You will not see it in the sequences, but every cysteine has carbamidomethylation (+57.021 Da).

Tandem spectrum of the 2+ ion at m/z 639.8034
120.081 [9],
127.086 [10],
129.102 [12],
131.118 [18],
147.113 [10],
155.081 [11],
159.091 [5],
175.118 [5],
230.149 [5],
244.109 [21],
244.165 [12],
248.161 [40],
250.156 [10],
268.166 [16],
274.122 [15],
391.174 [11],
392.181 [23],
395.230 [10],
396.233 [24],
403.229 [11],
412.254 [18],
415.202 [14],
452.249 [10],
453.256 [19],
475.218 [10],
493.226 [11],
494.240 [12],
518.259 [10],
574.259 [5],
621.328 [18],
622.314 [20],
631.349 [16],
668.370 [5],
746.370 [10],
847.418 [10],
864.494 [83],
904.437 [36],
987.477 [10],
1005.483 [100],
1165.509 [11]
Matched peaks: [(175.118, "y1"), (274.122, "b2"), (403.229, "y3"), (415.202, "y7-H2O++"), (494.240, "y9-H2O++"), (518.259, "y4"), (574.259, "y10-H2O++"), (631.349, "y5"), (746.370, "y6"), (847.418, "y7"), (904.437, "y8"), (987.477, "y9-H2O"), (1005.483, "y9"), (1165.509, "y10")]
Top candidate: LCTGTDLDVER (99%)
Modifications: only the fixed ones
Elemental formula: C51H87N15O21S
Error: +0.1 ppm
Explained intensity: 37%
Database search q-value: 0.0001

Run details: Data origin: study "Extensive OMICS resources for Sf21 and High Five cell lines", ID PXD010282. The study covers Spodoptera frugiperda and Trichoplusia ni. Enzyme: trypsin. Multiply charged fragments may be listed at their singly charged m/z, since the data were charge-deconvoluted.